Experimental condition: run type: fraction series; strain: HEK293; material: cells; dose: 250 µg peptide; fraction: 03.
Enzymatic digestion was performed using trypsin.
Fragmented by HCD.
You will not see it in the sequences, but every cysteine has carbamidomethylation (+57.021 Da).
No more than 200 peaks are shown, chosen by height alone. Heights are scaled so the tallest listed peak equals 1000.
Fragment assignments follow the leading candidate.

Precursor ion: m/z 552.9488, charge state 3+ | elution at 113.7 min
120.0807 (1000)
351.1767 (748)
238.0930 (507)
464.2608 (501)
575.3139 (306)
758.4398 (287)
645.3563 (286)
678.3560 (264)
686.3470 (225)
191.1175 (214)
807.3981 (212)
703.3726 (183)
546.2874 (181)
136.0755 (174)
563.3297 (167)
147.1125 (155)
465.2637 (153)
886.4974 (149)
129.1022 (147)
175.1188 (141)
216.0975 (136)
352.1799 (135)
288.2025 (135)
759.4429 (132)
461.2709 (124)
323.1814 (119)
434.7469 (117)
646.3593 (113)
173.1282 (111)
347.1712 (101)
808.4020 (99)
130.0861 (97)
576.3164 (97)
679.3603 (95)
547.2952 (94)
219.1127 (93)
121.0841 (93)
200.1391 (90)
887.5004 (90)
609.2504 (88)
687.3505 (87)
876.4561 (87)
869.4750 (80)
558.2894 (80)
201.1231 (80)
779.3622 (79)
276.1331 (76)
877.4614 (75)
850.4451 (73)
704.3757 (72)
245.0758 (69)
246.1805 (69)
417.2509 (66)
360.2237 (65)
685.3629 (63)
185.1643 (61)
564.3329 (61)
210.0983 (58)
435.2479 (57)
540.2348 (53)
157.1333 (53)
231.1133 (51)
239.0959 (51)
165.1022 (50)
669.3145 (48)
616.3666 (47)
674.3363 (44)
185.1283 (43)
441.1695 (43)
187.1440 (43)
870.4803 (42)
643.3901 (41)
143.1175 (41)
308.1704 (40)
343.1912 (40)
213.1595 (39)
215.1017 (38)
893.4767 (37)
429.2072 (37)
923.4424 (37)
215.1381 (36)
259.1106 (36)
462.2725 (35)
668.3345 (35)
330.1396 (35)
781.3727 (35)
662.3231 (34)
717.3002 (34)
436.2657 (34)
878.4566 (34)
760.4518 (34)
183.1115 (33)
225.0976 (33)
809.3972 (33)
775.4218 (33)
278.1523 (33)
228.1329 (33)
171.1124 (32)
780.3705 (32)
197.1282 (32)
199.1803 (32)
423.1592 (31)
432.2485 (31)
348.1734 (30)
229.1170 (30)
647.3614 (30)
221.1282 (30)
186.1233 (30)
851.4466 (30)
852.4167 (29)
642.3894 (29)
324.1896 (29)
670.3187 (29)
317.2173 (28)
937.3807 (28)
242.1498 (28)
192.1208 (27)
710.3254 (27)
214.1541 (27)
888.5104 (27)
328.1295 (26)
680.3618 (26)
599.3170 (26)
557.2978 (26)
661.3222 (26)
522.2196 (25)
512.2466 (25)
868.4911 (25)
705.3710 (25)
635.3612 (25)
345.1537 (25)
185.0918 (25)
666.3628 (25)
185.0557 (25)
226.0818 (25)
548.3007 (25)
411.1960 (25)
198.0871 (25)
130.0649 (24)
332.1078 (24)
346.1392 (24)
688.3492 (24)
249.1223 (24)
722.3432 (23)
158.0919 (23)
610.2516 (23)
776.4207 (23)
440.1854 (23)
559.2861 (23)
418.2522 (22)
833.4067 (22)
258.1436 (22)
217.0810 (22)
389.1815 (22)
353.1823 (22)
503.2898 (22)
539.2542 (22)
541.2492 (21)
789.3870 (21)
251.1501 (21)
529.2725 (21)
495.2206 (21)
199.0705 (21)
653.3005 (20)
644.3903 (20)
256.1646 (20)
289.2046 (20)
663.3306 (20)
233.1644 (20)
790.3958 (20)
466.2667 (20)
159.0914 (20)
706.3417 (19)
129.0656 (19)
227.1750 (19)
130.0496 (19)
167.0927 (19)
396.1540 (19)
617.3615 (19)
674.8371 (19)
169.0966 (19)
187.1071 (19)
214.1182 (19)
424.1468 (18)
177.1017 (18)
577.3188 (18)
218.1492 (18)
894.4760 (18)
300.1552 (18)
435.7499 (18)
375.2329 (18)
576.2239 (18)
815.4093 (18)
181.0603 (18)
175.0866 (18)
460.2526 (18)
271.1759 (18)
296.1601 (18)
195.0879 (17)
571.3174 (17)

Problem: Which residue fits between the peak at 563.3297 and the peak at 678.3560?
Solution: The peaks are 115.0263 apart, matching aspartate (D) with residue mass 115.0269.

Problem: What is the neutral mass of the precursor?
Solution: It is 1655.825 Da, since (m/z − 1.00728) × 3 gives that value.

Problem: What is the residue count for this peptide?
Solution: Number of residues: 14.

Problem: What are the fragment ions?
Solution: 147.1125 [y1 +K] | 246.1805 [y2 +V] | 360.2237 [y3 +N] | 461.2709 [y4 +T] | 575.3139 [y5 +N] | 703.3726 [y6 +Q] | 850.4451 [y7 +F] | 238.0930 [b2 +[+43.0058]-GH] | 351.1767 [b3 +I] | 464.2608 [b4 +I] | 563.3297 [b5 +V] | 678.3560 [b6 +D] | 807.3981 [b7 +E] | 129.1022 [y1-H2O] | 130.0861 [y1-NH3] | 557.2978 [y5-H2O] | 558.2894 [y5-NH3] | 685.3629 [y6-H2O] | 686.3470 [y6-NH3] | 833.4067 [y7-NH3] | 789.3870 [b7-H2O] | 210.0983 [a2] | 323.1814 [a3] | 436.2657 [a4] | 185.1643 [int(IV-CO)] | 186.1233 [int(NV-CO)] | 187.1071 [int(VD-CO)] | 198.0871 [int(NT-H2O)] | 199.1803 [int(II-CO)] | 213.1595 [int(IV)] | 214.1182 [int(NV)] | 215.1017 [int(VD)] | 216.0975 [int(NT)] | 217.0810 [int(DE-CO)] | 227.1750 [int(II)] | 245.0758 [int(DE)] | 251.1501 [int(HI)] | 276.1331 [int(FQ)] | 330.1396 [int(NTN)] | 429.2072 [int(NTNV)] | 120.0807 [imm. F] | 121.0841 [imm. F isotope] | 239.0959 [b2 isotope] | 352.1799 [b3 isotope] | 353.1823 [b3 2nd isotope] | 462.2725 [y4 isotope] | 465.2637 [b4 isotope] | 466.2667 [b4 2nd isotope] | 564.3329 [b5 isotope] | 576.3164 [y5 isotope] | 577.3188 [y5 2nd isotope] | 679.3603 [b6 isotope] | 680.3618 [b6 2nd isotope] | 687.3505 [y6-NH3 isotope] | 688.3492 [y6-NH3 2nd isotope] | 704.3757 [y6 isotope] | 790.3958 [b7-H2O isotope] | 808.4020 [b7 isotope] | 851.4466 [y7 isotope]

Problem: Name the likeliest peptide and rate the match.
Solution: [+43.0058]-GHIIVDEFQNTNVK, 0.99